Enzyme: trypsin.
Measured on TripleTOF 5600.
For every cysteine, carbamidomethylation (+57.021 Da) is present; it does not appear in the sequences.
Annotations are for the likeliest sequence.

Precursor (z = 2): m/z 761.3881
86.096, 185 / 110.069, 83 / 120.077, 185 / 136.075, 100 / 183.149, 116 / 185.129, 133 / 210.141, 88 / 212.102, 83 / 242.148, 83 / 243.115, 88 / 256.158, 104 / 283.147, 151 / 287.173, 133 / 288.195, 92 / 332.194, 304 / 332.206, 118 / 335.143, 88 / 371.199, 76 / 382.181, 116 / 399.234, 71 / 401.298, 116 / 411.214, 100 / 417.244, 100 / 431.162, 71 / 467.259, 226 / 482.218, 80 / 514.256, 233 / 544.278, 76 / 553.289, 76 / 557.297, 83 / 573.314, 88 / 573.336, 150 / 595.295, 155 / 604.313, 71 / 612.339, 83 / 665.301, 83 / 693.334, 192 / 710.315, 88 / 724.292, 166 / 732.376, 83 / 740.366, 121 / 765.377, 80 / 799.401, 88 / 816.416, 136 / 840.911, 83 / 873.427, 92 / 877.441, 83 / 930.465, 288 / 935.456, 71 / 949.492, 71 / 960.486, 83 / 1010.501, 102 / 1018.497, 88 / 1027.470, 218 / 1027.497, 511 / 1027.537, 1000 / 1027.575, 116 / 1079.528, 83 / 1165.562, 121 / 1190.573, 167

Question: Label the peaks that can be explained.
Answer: 573.336 y(5), 816.416 y(7) +QD, 930.465 y(8) +N, 1027.497 y(9) +P, 514.256 y(9) 2+, 1190.573 y(10) +Y, 185.129 b(2) +LA, 332.194 b(3) +F, 799.401 y(7)-NH3, 1010.501 y(9)-NH3, 86.096 Imm-L/I, 120.077 Imm-F, 136.075 Imm-Y

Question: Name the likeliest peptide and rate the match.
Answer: LAFYPNQDGDILR, 99%